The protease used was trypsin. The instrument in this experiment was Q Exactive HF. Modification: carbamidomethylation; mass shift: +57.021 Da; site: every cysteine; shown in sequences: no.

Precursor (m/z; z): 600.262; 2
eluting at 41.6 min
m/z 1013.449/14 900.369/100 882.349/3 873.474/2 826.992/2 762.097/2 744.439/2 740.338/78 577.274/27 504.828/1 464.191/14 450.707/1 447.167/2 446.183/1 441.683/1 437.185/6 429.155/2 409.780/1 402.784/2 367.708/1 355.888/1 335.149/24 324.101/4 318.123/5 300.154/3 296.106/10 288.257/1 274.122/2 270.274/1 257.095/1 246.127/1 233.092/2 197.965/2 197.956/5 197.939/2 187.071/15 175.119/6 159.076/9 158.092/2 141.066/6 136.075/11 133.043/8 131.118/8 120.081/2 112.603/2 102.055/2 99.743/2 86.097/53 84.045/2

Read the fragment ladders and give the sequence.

Precursor m/z 600.262 at 2+ works out to 1198.509 Da neutral mass.

In the y series, reading runs from the C-terminus and begins at water plus a proton (19.018):
y1 175.119: +156.101 = R
y2 335.149: +160.030 = C(+57.02)
y3 464.191: +129.042 = E
y4 577.274: +113.083 = L/I
y5 740.338: +163.064 = Y
y6 900.369: +160.031 = C(+57.02)
y7 1013.449: +113.080 = L/I
Spacing between the final y ion and MH+: 186.07 = perhaps W, or A + D, or E + G (order unknown)

b ions read from the N-terminal end; the starting point is a proton (1.007):
b 187.071: +186.064 = perhaps W, or A + D, or E + G (order unknown)
b 300.154: +113.083 = L/I

Sequence with mass gaps: [186.064]LCYLECR. L is written for L/I.

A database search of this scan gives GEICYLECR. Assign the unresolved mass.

The gap of 186.064 is GE, calculated 186.064.
Total: 1198.511 Da calculated, 1198.509 Da from the precursor.

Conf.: confident
Assignments:
900.369,y6
740.338,y5
86.097,immonium L/I
577.274,y4
335.149,y2
187.071,b2
1013.449,y7
464.191,y3
136.075,immonium Y
296.106,internal CY-CO
159.076,a2
133.043,immonium C(cam)
175.119,y1
437.185,internal ICY
318.123,y2-NH3
324.101,internal CY
882.349,y6-H2O
300.154,b3
274.122,internal IC
102.055,immonium E
447.167,y3-NH3
158.092,y1-NH3
84.045,immonium E-H2O
246.127,internal IC-CO
446.183,y3-H2O
441.683,y6-H2O++